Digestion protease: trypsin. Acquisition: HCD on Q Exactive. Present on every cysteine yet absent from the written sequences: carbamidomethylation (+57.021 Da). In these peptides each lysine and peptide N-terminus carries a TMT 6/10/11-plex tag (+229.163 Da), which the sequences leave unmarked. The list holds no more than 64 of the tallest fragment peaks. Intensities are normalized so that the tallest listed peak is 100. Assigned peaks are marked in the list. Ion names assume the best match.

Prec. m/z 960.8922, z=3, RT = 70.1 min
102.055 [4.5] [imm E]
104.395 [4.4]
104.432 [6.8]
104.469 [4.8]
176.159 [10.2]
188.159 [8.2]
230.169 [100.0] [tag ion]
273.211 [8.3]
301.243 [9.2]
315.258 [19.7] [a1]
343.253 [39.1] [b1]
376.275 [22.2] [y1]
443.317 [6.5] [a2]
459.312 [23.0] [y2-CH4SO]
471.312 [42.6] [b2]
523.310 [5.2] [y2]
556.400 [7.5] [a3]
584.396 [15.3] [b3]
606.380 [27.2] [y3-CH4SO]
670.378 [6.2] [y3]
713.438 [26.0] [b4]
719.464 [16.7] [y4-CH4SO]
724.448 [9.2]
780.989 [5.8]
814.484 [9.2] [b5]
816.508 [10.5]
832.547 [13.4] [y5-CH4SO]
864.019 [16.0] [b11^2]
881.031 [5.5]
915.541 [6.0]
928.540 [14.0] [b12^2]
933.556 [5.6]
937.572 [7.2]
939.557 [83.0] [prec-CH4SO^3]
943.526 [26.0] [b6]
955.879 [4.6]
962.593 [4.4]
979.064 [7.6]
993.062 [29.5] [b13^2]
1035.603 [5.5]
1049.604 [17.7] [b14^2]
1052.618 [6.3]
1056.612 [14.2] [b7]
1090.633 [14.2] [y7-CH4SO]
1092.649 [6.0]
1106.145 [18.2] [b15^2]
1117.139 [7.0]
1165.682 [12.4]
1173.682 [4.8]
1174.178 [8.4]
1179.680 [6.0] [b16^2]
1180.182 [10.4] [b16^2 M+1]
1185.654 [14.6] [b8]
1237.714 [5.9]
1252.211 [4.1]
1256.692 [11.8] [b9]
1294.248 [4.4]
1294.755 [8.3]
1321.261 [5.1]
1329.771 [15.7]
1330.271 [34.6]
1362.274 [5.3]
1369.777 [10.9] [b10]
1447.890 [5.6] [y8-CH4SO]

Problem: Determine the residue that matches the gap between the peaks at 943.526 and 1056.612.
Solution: Between the peaks lies a gap of 113.086, matching leucine or isoleucine (L/I), for which the residue mass is 113.084.

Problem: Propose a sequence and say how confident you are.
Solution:
#1 LQLETEIEALKEELLFM(ox)K 99%

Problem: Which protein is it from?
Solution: Keratin, type I cytoskeletal 18 (KRT18, P05783), residues 197 to 214.

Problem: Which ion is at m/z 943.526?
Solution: It is b6 at m/z 943.526: the first 6 residues (LQLETE), charge 1+.

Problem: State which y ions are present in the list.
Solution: y1, y2 and y3.

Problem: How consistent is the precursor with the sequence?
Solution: The error is +0.3 ppm relative to the theoretical m/z of 960.8919.